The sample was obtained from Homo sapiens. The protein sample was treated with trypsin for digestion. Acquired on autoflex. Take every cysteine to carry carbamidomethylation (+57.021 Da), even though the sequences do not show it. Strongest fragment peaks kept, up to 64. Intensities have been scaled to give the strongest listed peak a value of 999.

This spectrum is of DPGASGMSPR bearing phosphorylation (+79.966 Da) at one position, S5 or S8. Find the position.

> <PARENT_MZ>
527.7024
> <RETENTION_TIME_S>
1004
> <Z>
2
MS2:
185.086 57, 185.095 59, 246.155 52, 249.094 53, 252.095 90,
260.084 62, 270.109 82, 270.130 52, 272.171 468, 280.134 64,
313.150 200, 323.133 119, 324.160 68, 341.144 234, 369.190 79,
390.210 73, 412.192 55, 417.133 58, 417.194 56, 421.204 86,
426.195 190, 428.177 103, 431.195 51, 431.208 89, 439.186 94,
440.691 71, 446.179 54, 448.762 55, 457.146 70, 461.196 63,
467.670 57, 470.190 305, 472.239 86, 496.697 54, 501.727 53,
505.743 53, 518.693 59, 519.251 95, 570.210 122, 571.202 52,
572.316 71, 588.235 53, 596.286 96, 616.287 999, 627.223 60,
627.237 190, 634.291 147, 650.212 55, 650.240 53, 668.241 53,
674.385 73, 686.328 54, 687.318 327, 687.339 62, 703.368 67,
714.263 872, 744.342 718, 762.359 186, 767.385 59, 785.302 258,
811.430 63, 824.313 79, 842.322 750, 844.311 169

There is a fit between b5 at 428.177, y4 at 570.210 and y5 at 627.237 and S8, and none between b5 at 428.177, y4 at 570.210 and y5 at 627.237 and S5. The modification sits at S8, so the peptide is DPGASGMS[+79.9663]PR.

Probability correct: 99%
Peak annotations: 616.29 = y6-98, 714.26 = y6, 842.32 = y8, 744.34 = y8-98, 272.17 = y2, 687.32 = y7-98, 470.19 = y9^2, 785.30 = y7, 341.14 = b4, 313.15 = a4, 627.24 = y5, 570.21 = y4, 323.13 = b4-18, 428.18 = b5, 252.10 = b3-18, 421.20 = y9-98^2, 270.11 = b3, 824.31 = y8-18, 185.10 = a2